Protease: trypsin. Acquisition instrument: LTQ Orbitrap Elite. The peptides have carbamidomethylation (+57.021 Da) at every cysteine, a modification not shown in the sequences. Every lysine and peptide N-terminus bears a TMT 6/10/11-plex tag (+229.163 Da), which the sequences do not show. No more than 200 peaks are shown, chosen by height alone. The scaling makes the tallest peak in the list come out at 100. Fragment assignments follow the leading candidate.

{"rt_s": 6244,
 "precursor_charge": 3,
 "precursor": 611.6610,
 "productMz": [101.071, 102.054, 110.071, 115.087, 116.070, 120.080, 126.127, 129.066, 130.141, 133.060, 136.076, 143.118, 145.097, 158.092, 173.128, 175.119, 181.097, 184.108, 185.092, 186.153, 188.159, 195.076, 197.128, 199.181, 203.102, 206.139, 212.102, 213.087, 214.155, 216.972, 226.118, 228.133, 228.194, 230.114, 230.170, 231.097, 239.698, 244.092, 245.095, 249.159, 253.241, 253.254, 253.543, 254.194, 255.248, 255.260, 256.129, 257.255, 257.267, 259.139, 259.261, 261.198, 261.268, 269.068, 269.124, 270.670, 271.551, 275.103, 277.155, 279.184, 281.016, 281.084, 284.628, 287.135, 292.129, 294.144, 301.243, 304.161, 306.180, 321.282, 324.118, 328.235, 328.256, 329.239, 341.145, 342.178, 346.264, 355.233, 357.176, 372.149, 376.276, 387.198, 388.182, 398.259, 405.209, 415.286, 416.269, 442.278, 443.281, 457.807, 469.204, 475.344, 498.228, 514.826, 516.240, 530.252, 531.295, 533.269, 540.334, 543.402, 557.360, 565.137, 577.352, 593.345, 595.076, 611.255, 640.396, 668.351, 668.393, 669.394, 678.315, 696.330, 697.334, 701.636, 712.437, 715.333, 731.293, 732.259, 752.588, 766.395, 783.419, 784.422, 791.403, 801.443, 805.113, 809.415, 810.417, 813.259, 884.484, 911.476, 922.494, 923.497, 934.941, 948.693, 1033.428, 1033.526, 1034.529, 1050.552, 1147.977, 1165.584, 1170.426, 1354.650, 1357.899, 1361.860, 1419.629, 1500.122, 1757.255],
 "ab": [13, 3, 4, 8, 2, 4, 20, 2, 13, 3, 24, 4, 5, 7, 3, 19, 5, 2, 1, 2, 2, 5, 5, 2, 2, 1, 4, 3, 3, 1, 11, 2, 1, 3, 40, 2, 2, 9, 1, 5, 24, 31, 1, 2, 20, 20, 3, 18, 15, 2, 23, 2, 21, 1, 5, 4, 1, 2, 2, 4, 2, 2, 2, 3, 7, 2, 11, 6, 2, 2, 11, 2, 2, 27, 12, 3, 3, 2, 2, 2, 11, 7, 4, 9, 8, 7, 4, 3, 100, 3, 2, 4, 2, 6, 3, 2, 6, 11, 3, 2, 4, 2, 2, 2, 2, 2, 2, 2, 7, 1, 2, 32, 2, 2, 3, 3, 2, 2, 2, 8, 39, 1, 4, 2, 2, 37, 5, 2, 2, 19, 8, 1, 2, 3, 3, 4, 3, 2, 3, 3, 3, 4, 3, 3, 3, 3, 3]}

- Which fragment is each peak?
  175.119 y1 +R
304.161 y2 +E
405.209 y3 +T
533.269 y4 +Q
696.330 y5 +Y
809.415 y6 +L
922.494 y7 +I
1050.552 y8 +Q
1165.584 y9 +D
329.239 b1 +V
443.281 b2 +N
540.334 b3 +P
668.393 b4 +Q
783.419 b5 +D
911.476 b6 +Q
158.092 y1-17
287.135 y2-17
387.198 y3-18
388.182 y3-17
516.240 y4-17
678.315 y5-18
791.403 y6-18
1033.526 y8-17
766.395 b5-17
301.243 a1
415.286 a2
640.396 a4
184.108 internal-NP-28
203.102 internal-TE-28
212.102 internal-NP
213.087 internal-TE-18
226.118 internal-PQ
230.114 internal-QT
231.097 internal-TE
244.092 internal-QD
249.159 internal-LY-28
277.155 internal-LY
292.129 internal-YQ
341.145 internal-PQD
355.233 internal-QIL
357.176 internal-DQI
372.149 internal-QDQ
469.204 internal-PQDQ
101.071 immonium Q
102.054 immonium E
136.076 immonium Y
230.170 cleaved tag
126.127 reporter ion
130.141 reporter ion
245.095 internal-QD isotope
669.394 b4 isotope
697.334 y5 isotope
784.422 b5 isotope
810.417 y6 isotope
923.497 y7 isotope
1034.529 y8-17 isotope

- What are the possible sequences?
  #1 VNPQDQILYQTER (99%)

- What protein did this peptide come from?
  DNA endonuclease RBBP8 (MGAL_10B029839, A0A8B6EYW9), residues 78 to 90; number of other genes with the same peptide: 1.

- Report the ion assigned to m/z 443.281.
  m/z 443.281 is b2: the first 2 residues (VN), charge 1+.